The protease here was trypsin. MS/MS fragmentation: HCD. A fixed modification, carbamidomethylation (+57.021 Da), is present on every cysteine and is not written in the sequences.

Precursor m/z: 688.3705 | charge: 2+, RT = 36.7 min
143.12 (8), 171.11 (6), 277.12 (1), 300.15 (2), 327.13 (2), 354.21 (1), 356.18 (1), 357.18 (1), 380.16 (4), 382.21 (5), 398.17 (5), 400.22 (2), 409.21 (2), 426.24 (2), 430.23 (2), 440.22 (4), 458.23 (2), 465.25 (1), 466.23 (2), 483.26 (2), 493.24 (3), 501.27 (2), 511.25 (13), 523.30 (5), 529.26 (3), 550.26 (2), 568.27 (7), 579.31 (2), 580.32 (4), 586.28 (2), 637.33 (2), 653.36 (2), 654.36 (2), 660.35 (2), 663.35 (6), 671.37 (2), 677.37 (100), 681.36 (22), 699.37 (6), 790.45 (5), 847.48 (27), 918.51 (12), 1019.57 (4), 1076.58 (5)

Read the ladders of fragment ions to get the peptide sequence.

Precursor at m/z 688.3705 and 2+, hence neutral mass 1374.726 Da.

The y ions, taken from the C-terminus, build up from water plus a proton (19.018):
y(n) 426.24: +407.22 = an unassigned stretch
y(n) 523.30: +97.06 = P
y(n) 580.32: +57.02 = G
y(n) 677.37: +97.05 = P
y(n) 790.45: +113.08 = L/I
y(n) 847.48: +57.03 = G
y(n) 918.51: +71.03 = A
y(n) 1019.57: +101.06 = T
y(n) 1076.58: +57.01 = G
The last y ion falls 299.15 short of MH+, which corresponds to possibly L/I + W

b ions read from the N-terminal end; the starting point is a proton (1.007):
b2 171.11: +170.10 = possibly A + V, or G + L/I
b3 300.15: +129.04 = E
b4 357.18: +57.03 = G
b5 458.23: +101.05 = T
b6 529.26: +71.03 = A
b7 586.28: +57.02 = G
b8 699.37: +113.09 = L/I

Partial sequence: {170.10}EGTAGLPGP{407.22}. L is written for L/I.

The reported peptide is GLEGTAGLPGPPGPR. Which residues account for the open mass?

GL weighs 170.106, for the gap of 170.10.
PGPR weighs 407.228, for the gap of 407.22.
The peptide's calculated mass is 1374.726 Da.

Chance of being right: 99%
Ions assigned: 677.37 (y7) | 847.48 (y9) | 681.36 (b8-18) | 511.25 (b6-18) | 918.51 (y10) | 143.12 (a2) | 568.27 (b7-18) | 171.11 (b2) | 699.37 (b8) | 790.45 (y8) | 523.30 (y5) | 1076.58 (y12) | 580.32 (y6) | 440.22 (b5-18) | 1019.57 (y11) | 529.26 (b6) | 671.37 (a8) | 300.15 (b3) | 458.23 (b5) | 501.27 (a6) | 586.28 (b7) | 660.35 (y7-17) | 430.23 (a5) | 426.24 (y4) | 357.18 (b4)